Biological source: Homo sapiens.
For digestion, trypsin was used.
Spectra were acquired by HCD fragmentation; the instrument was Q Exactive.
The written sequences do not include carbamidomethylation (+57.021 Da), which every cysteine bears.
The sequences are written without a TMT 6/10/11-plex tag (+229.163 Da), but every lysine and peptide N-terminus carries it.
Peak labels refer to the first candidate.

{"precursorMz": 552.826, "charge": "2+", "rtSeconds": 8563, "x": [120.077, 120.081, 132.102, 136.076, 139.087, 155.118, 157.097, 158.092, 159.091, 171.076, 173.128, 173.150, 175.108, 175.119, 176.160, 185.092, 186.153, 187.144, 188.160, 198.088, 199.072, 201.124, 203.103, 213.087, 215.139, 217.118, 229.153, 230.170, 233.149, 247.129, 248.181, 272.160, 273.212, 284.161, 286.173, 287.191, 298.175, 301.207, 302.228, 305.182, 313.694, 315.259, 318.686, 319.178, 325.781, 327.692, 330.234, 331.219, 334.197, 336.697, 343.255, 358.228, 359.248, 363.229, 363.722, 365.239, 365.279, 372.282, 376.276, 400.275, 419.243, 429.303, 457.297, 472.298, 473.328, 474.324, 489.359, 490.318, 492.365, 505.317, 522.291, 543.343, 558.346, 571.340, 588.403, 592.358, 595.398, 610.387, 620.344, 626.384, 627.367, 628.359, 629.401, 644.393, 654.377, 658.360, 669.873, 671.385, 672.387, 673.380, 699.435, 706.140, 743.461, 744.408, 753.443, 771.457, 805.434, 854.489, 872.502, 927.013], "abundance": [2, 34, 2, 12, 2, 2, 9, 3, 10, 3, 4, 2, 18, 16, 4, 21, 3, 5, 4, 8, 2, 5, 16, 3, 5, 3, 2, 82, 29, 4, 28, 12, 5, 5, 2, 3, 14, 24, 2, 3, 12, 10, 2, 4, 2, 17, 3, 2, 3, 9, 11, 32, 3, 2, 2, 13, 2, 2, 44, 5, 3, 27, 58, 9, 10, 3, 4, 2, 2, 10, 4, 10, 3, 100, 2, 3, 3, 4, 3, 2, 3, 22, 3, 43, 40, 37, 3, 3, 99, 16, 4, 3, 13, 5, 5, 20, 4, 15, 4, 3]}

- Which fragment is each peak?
  y1+ 132.102 | y2+ 233.149 | y3+ 334.197 | b1+ 301.207 | b2+ 358.228 | b3+ 457.297 | b4+ 571.340 | b5+ 672.387 | b6+ 771.457 | b7+ 872.502 | y2-H2O+ 215.139 | b5-H2O+ 654.377 | b6-H2O+ 753.443 | b7-H2O+ 854.489 | a1+ 273.212 | a2+ 330.234 | a3+ 429.303 | a4+ 543.343 | a5+ 644.393 | a6+ 743.461 | intact tag 230.170

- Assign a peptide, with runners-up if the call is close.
  AGVNTVTTL, 99%

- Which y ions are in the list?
  y1, y2 and y3.

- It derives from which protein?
  Large ribosomal subunit protein eL8 (RPL7A, P62424), residues 138 to 146.

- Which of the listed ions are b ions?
  b1, b2, b3, b4, b5, b6 and b7.